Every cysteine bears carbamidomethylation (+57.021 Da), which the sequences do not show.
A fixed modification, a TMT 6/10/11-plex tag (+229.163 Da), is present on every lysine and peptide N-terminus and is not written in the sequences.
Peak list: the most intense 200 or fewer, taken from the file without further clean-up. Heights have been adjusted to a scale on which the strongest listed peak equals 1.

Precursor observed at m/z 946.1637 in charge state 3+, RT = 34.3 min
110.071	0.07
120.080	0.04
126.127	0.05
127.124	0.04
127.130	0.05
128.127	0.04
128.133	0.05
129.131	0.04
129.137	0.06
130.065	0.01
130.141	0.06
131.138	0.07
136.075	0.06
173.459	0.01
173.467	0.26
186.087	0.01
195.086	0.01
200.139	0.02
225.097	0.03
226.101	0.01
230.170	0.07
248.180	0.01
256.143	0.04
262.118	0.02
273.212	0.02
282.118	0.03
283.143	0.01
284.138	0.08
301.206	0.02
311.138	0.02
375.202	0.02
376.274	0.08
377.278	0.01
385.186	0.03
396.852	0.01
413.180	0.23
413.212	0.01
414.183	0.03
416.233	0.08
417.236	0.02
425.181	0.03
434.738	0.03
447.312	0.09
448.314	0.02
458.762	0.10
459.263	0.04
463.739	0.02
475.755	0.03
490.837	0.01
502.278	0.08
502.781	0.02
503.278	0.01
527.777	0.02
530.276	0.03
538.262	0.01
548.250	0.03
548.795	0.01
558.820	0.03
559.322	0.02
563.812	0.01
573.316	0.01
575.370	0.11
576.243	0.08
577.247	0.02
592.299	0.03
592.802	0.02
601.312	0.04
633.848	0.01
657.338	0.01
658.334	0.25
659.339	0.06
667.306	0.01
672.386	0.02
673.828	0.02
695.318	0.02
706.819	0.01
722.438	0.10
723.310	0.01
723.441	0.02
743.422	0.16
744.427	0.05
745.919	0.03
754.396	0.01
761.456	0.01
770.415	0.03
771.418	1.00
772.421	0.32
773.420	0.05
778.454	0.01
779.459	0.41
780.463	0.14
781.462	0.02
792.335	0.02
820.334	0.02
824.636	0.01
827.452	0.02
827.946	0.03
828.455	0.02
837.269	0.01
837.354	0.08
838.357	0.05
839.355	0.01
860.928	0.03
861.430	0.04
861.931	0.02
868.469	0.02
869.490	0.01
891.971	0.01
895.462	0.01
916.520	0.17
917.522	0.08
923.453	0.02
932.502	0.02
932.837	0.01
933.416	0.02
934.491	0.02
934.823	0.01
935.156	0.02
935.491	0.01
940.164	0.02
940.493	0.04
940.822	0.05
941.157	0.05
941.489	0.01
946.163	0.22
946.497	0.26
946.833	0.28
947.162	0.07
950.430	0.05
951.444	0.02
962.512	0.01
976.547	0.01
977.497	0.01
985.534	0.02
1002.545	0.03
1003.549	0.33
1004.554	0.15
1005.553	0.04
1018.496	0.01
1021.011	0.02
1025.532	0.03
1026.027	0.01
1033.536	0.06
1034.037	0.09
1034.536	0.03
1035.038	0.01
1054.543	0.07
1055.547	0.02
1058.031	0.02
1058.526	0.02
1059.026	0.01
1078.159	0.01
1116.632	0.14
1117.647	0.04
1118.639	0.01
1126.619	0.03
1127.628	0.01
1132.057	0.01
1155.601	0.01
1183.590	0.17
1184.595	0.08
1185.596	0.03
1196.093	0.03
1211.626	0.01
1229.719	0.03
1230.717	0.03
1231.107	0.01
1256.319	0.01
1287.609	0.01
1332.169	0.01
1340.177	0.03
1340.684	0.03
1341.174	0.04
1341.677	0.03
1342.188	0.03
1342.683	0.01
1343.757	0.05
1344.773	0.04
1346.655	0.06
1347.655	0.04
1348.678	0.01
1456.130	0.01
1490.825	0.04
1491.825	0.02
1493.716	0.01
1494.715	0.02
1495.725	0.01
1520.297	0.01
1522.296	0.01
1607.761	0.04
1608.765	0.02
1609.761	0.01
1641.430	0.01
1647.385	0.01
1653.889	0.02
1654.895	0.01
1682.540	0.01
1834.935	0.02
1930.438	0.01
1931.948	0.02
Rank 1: ADNAGIPWEYFNLISHGFQAK
ID confidence: 99%
Calculated mass: 2835.4750 Da; Bond coverage: 20 of 20; From protein: Phosphoribosylglycinamide formyltransferase (CTHT_0069060, G0SH82); Residues: 132-152; Protein's organism: Chaetomium thermophilum; Order taken from the database: none
Ions assigned:
110.071 H immonium
120.080 F immonium
126.127 reporter ion
127.124 reporter ion
127.130 reporter ion
128.127 reporter ion
128.133 reporter ion
129.131 reporter ion
129.137 reporter ion
130.141 reporter ion
131.138 reporter ion
136.075 Y immonium
186.087 internal NA
195.086 internal HG
225.097 internal SH
226.101 internal SH isotope
230.170 tag ion
256.143 internal PW-CO
262.118 internal FN
273.212 a1+
282.118 internal SHG
283.143 internal YF-CO
284.138 internal PW
301.206 b1+
311.138 internal YF
375.202 internal FNL
376.274 y1+
377.278 y1+ isotope
413.180 internal PWE
414.183 internal PWE isotope
416.233 b2+
417.236 b2+ isotope
425.181 internal YFN
447.312 y2+
448.314 y2+ isotope
458.762 y6++
459.263 y6++ isotope
502.278 y7++
502.781 y7++ isotope
503.278 y7++ 2nd isotope
530.276 b3+
538.262 internal YFNL
558.820 y8++
559.322 y8++ isotope
573.316 a4+
575.370 y3+
576.243 internal PWEY
577.247 internal PWEY isotope
601.312 b4+
658.334 b5+
659.339 b5+ isotope
672.386 y10++
722.438 y4+
723.310 internal PWEYF
723.441 y4+ isotope
743.422 a6+
744.427 a6+ isotope
745.919 y11++
754.396 b6-NH3+
771.418 b6+
772.421 b6+ isotope
773.420 b6+ 2nd isotope
779.459 y5+
780.463 y5+ isotope
781.462 y5+ 2nd isotope
827.452 y12++
827.946 y12++ isotope
828.455 y12++ 2nd isotope
837.354 internal PWEYFN
838.357 internal PWEYFN isotope
839.355 internal PWEYFN 2nd isotope
868.469 b7+
891.971 y13++
916.520 y6+
917.522 y6+ isotope
940.164 prec-H2O+++
940.493 prec-NH3+++
940.822 prec-NH3+++ isotope
941.157 prec-NH3+++ 2nd isotope
941.489 prec-NH3+++ 3rd isotope
946.163 prec+++
946.497 prec+++ isotope
946.833 prec+++ 2nd isotope
947.162 prec+++ 3rd isotope
985.534 y7-H2O+
1003.549 y7+
1004.554 y7+ isotope
1005.553 y7+ 2nd isotope
1021.011 b16-NH3++
1033.536 y15++
1034.037 y15++ isotope
1034.536 y15++ 2nd isotope
1035.038 y15++ 3rd isotope
1054.543 b8+
1055.547 b8+ isotope
1058.031 b17++
1058.526 b17++ isotope
1059.026 b17++ 2nd isotope
1116.632 y8+
1155.601 a9+
1183.590 b9+
1184.595 b9+ isotope
1185.596 b9+ 2nd isotope
1229.719 y9+
1230.717 y9+ isotope
1231.107 b20++
1343.757 y10+
1346.655 b10+
1347.655 b10+ isotope
1490.825 y11+
1491.825 y11+ isotope
1493.716 b11+
1494.715 b11+ isotope
1495.725 b11+ 2nd isotope
1607.761 b12+
1608.765 b12+ isotope
1609.761 b12+ 2nd isotope
1653.889 y12+
1654.895 y12+ isotope

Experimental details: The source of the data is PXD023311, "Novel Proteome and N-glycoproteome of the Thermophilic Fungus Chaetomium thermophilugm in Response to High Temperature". The sample originates from Thermochaetoides thermophila. Conditions of this sample: strain: CGMCC 3.17990; material: mycelium; medium: CCM medium; time: 3 days growth; temperature: 30, 50 and 55 °C mixed in one TMT set; fraction: 1. The digesting enzyme was trypsin. Spectra were recorded on Q Exactive Plus using HCD fragmentation.